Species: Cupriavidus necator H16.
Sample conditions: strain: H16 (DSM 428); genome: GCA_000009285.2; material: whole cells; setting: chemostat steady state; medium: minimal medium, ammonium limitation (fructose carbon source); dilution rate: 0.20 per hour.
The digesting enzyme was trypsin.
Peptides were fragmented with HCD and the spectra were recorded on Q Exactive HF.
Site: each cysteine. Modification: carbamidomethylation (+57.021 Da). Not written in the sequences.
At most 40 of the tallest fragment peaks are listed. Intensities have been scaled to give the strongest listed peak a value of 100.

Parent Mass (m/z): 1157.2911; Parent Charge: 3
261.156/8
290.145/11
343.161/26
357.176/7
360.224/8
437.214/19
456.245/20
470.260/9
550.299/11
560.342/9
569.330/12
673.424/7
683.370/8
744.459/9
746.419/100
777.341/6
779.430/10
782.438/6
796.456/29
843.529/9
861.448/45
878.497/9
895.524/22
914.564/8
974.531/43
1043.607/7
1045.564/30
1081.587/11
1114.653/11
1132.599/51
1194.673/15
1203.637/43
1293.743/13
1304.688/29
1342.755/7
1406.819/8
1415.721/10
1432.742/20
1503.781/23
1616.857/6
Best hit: VDQIINLVGELVITQSMLAQTASALDPVLFDR
Posterior probability: 0.99
PTMs: none
Molecular formula: C154H257N39O49S
Calculated monoisotopic mass: 3468.8538 Da
Error: -0.7 ppm
Intensity explained: 87%
Bonds covered: 23 of 31
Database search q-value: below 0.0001
Protein's organism: Cupriavidus necator
Residues whose order the peaks leave open: V1-Q3, G9-E10, T14-M17, P27-V28, D31-R32
Ions assigned:
| m/z | ion |
|---|---|
| 290.15 | y2 |
| 343.16 | b3 |
| 357.18 | internal-DQI |
| 437.21 | y3 |
| 456.25 | b4 |
| 470.26 | internal-DQII |
| 550.30 | y4 |
| 569.33 | b5 |
| 683.37 | b6 |
| 746.42 | y6 |
| 779.43 | b7-NH3 |
| 796.46 | b7 |
| 861.45 | y7 |
| 878.50 | b8-NH3 |
| 895.52 | b8 |
| 974.53 | y8 |
| 1045.56 | y9 |
| 1081.59 | b10 |
| 1132.60 | y10 |
| 1194.67 | b11 |
| 1203.64 | y11 |
| 1293.74 | b12 |
| 1304.69 | y12 |
| 1406.82 | b13 |
| 1415.72 | y13-NH3 |
| 1432.74 | y13 |
| 1503.78 | y14 |
| 1616.86 | y15 |